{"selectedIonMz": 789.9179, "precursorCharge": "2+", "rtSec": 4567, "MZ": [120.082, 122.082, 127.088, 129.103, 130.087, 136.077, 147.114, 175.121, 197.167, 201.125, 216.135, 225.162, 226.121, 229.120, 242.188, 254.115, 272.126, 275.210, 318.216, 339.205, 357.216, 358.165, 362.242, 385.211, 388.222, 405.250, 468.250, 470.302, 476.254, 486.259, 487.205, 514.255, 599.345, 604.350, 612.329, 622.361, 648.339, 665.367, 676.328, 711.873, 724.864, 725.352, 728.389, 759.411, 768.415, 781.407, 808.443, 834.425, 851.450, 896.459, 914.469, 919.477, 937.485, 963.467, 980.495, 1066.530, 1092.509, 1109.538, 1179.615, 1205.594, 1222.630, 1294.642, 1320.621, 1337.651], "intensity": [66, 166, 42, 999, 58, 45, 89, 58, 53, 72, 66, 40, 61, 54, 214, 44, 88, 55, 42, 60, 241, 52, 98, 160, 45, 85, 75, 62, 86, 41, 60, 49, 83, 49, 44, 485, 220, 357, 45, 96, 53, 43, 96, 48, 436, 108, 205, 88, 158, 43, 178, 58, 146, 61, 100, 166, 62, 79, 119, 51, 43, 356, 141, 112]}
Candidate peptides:
1. LKDLEEWPYSK[Carbamyl]K: 0.85
Formula: C73H111N17O22 | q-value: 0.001 | Precursor neutral mass: 1577.821 Da
Marked peaks: y1 (147.114), y2 (318.216), y3 (405.250), y5 (665.367), y6 (851.450), y7 (980.495), y8 (1109.538), y9 (1222.630), y10 (1337.651), b2 (242.188), b3 (357.216), b4 (470.302), b5 (599.345), b6 (728.389), b7 (914.469), y1-H2O (129.103), y1-NH3 (130.087), y3-NH3 (388.222), y5-NH3 (648.339), y6-NH3 (834.425), y7-NH3 (963.467), y8-NH3 (1092.509), y9-NH3 (1205.594), y10-NH3 (1320.621), y11-NH3(2+) (724.864), b2-NH3 (225.162), b3-H2O (339.205), b7-H2O (896.459), precursor-NH3(2+) (781.407), int(DLE) (358.165), int(KDLE) (486.259), int(DLEE) (487.205), Y immonium (136.077)

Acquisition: Species in the dataset: Ixodes scapularis and Oryctolagus cuniculus. Conditions of this sample: extract: urea protein extract, trypsin digest. The enzyme used for digestion was trypsin. The instrument was Q Exactive HF.